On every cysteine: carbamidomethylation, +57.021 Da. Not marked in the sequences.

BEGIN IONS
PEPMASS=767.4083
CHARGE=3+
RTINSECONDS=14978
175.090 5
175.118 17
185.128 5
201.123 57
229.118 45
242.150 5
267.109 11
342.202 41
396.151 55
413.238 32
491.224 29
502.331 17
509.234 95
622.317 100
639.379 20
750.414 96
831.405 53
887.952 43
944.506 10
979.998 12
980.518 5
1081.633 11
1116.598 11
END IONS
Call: DIIAILGMDELSEADKQLVAR
Chance of being right: 90%
Error: -2.7 ppm
Share of listed intensity explained: 40%
Bond coverage: 7 of 20
Protein match: ATP synthase subunit beta (atpD, Q88BX4)
Residues: 371-391
Taxon: Pseudomonas putida
Order not shown by the fragments: D1-I2, G7-L11, S12-A20
Identified fragments: 175.12 y1, 185.13 int. IA, 201.12 a2, 229.12 b2, 242.15 int. QL, 342.20 b3, 413.24 b4, 831.41 y15²⁺, 887.95 y16²⁺, 1116.60 y10

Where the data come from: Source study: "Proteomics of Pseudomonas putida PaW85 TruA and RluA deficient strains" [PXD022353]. Derived from Pseudomonas putida KT2440. Recorded for this sample: strain: PaW85 (KT2440 isogenic); material: whole cells; genotype: wild type; medium: M9 glucose + casamino acids; time: mid-log phase. The peptides result from digestion with trypsin. Recorded on LTQ Orbitrap XL.